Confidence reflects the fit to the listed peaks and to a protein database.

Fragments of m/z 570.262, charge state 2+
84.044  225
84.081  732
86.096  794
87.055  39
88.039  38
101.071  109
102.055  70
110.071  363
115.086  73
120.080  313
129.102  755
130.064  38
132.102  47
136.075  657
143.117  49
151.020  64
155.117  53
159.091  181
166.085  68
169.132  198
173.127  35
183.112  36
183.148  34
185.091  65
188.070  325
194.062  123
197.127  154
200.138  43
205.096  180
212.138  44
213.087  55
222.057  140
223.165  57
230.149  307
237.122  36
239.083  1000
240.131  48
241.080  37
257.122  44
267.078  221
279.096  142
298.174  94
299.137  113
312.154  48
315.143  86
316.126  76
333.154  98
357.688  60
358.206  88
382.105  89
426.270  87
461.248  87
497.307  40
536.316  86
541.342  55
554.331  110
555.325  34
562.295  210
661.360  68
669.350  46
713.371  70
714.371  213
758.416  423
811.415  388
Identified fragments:
205.096 → y1 +W
333.154 → y2 +Q
461.248 → y3 +K
562.295 → y4 +T
661.360 → y5 +V
758.416 → y6 +P
267.078 → b2 +CY
382.105 → b3 +D
315.143 → y2-18
316.126 → y2-17
239.083 → a2
298.174 → internal PVT
312.154 → internal DPV
358.206 → internal TKQ
426.270 → internal PVTK
84.044 → Q-17 immonium
84.081 → K-17 immonium
88.039 → D immonium
101.071 → Q immonium
136.075 → Y immonium
159.091 → W immonium
Peptide call: CYDPVTKQW - secure
PTMs: none
Calculated monoisotopic mass: 1138.5117 Da
Matched intensity: 45%
Bonds covered: 7 of 8
Species: Homo sapiens

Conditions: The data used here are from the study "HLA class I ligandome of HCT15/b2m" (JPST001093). Derived from Homo sapiens. Peptides analyzed as is, no protease digest. These spectra were measured on Q Exactive.